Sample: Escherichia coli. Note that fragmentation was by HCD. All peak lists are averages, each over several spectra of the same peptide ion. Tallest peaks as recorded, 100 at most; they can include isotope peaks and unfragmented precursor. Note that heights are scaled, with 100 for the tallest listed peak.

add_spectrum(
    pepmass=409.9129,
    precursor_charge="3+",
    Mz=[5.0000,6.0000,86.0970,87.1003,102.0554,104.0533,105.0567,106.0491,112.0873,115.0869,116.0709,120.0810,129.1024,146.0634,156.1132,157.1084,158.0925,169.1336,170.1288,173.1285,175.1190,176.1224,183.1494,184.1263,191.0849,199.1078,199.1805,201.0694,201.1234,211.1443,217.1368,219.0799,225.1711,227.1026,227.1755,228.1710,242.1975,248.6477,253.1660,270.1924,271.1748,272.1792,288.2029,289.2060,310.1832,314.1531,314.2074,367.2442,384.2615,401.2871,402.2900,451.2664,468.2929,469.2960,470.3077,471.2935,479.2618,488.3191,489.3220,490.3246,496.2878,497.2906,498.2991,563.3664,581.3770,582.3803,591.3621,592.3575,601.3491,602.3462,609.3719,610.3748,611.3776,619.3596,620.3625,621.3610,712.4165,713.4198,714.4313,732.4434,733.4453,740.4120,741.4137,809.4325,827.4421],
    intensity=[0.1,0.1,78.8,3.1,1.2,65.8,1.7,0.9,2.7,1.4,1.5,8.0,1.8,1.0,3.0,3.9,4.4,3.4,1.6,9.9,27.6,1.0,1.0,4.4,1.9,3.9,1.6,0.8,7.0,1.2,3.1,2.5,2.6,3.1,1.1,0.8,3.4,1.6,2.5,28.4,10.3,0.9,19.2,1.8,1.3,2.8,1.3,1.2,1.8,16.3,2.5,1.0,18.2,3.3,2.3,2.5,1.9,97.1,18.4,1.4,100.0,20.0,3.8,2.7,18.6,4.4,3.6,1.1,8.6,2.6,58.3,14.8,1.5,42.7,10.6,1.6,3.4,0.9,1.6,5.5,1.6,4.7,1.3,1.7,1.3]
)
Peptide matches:
1. RLPELMSLLR [very high]
Modified residues: none; Calculated mass: 1226.7169 Da; Share of listed intensity explained: 96%; Protein match: Phosphopentomutase (deoB, P0A6K6); Residues: 328-337; Species: Escherichia coli
What each peak is:
  86.0970 Imm-L/I
  87.1003 Imm-L/I isotope
  102.0554 Imm-E
  104.0533 Imm-M
  105.0567 Imm-M isotope
  112.0873 Imm-R-NH3
  157.1084 y1-H2O
  158.0925 y1-NH3
  173.1285 int(SL-CO)
  175.1190 y1
  176.1224 y1 isotope
  183.1494 int(LP-CO)
  184.1263 b3++
  191.0849 int(MS-CO)
  199.1078 int(PE-CO)
  199.1805 int(LL-CO)
  201.0694 int(MS-H2O)
  201.1234 int(SL)
  211.1443 int(LP)
  219.0799 int(MS)
  227.1026 int(PE)
  227.1755 int(LL)
  242.1975 a2
  248.6477 b4++
  253.1660 b2-NH3
  270.1924 b2
  271.1748 y2-NH3
  272.1792 y2-NH3 isotope
  288.2029 y2
  289.2060 y2 isotope
  310.1832 y5++
  314.2074 int(SLL)
  367.2442 b3
  384.2615 y3-NH3
  401.2871 y3
  402.2900 y3 isotope
  468.2929 a4
  469.2960 a4 isotope
  470.3077 y4-H2O
  471.2935 y4-NH3
  479.2618 b4-NH3
  488.3191 y4
  489.3220 y4 isotope
  490.3246 y4 2nd isotope
  496.2878 b4
  497.2906 b4 isotope
  498.2991 b4 2nd isotope
  581.3770 a5
  582.3803 a5 isotope
  591.3621 b5-H2O
  592.3575 b5-H2O isotope
  601.3491 y5-H2O
  602.3462 y5-H2O isotope
  609.3719 b5
  610.3748 b5 isotope
  611.3776 b5 2nd isotope
  619.3596 y5
  620.3625 y5 isotope
  621.3610 y5 2nd isotope
  712.4165 a6
  713.4198 a6 isotope
  714.4313 y6-H2O
  732.4434 y6
  733.4453 y6 isotope
  740.4120 b6
  741.4137 b6 isotope
  809.4325 b7-H2O
  827.4421 b7